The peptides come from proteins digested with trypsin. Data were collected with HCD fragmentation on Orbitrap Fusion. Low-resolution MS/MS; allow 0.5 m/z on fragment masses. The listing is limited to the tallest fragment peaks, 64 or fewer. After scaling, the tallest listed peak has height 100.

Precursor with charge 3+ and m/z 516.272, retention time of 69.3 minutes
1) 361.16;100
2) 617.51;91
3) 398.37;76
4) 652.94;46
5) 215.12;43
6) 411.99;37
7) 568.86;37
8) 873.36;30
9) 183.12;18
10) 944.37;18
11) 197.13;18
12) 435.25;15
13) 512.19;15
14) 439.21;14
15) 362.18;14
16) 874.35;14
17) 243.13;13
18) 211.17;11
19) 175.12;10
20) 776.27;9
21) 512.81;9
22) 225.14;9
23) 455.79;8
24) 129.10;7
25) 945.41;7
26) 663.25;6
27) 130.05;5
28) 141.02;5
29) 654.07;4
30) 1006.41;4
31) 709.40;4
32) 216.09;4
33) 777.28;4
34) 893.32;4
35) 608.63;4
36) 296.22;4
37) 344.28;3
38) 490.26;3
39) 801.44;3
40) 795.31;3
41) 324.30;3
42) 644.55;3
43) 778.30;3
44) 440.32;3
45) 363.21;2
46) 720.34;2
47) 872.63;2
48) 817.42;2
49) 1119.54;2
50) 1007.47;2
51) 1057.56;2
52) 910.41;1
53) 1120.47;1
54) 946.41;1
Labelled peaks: 175.12: y1, 215.12: a2, 225.14: b2-H2O, 243.13: b2, 296.22: b3-H2O, 344.28: y2-NH3, 361.16: y2, 362.18: y2 iso1, 398.37: y5++, 411.99: y9+++, 455.79: y6++, 512.19: y7++, 568.86: y8++, 617.51: y9++, 652.94: y10++, 709.40: y11++, 795.31: y5, 910.41: y6
Peptide: ELAPLLDYRDWR [99%]
Modifications: none; Elemental formula: C71H107N19O20; Calculated monoisotopic mass: 1545.7940 Da; Cleavages seen: 9 of 11